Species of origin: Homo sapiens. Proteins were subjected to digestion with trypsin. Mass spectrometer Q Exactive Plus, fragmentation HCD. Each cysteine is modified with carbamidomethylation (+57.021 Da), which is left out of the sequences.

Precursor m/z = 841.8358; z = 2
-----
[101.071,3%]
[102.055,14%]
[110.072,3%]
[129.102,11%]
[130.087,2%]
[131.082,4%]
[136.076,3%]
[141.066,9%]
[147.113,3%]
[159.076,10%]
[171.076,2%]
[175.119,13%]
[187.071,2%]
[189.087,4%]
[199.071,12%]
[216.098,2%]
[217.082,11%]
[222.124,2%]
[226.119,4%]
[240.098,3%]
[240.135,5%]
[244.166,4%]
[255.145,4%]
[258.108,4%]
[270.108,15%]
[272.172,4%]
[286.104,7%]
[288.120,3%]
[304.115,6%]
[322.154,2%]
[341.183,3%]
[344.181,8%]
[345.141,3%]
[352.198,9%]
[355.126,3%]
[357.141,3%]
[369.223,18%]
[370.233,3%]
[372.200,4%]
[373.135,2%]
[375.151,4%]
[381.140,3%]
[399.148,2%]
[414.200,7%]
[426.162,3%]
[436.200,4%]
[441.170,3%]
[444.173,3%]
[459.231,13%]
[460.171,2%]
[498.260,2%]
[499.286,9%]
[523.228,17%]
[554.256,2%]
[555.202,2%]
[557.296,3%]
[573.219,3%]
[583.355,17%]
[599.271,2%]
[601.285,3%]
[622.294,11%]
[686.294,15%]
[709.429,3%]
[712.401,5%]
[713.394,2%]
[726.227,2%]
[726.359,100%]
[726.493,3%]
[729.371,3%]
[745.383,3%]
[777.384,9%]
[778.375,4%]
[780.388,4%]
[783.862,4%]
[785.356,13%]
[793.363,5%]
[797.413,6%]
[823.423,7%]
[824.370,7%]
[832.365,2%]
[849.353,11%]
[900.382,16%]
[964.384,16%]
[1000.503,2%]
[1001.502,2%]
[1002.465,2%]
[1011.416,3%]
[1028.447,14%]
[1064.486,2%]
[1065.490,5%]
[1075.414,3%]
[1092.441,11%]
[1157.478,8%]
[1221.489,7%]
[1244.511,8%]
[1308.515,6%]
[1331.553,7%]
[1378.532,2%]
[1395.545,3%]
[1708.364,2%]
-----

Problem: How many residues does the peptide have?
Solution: Peptide length = 14 residues.

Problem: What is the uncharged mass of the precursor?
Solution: First m/z − 1.00728, then × 2: 1681.657 Da.

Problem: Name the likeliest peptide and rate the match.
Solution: ASESSEQDYYSNM[Oxidation]R, firm

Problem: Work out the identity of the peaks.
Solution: [(175.12, "y1"), (322.15, "y2"), (436.20, "y3"), (523.23, "y4"), (686.29, "y5"), (849.35, "y6"), (964.38, "y7"), (1092.44, "y8"), (1221.49, "y9"), (1308.52, "y10"), (1395.55, "y11"), (159.08, "b2"), (288.12, "b3"), (375.15, "b4"), (372.20, "y3-CH4SO"), (459.23, "y4-CH4SO"), (622.29, "y5-CH4SO"), (785.36, "y6-CH4SO"), (900.38, "y7-CH4SO"), (1028.45, "y8-CH4SO"), (1075.41, "y8-NH3"), (1157.48, "y9-CH4SO"), (1244.51, "y10-CH4SO"), (1331.55, "y11-CH4SO"), (1378.53, "y11-NH3"), (141.07, "b2-H2O"), (270.11, "b3-H2O"), (357.14, "b4-H2O"), (444.17, "b5-H2O"), (573.22, "b6-H2O"), (131.08, "a2"), (286.10, "internal SES-H2O"), (304.12, "internal SES"), (345.14, "internal SEQ"), (355.13, "internal EQD-H2O"), (373.14, "internal EQD"), (101.07, "imm(Q)"), (102.06, "imm(E)"), (136.08, "imm(Y)")]

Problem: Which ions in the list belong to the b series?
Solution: b2, b3 and b4.

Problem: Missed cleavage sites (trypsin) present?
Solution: No site was missed.

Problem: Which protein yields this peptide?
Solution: RNA-binding protein 45 (RBM45, Q8IUH3), residues 196 to 209.

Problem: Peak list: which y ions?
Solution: y1, y2, y3, y4, y5, y6, y7, y8, y9, y10 and y11.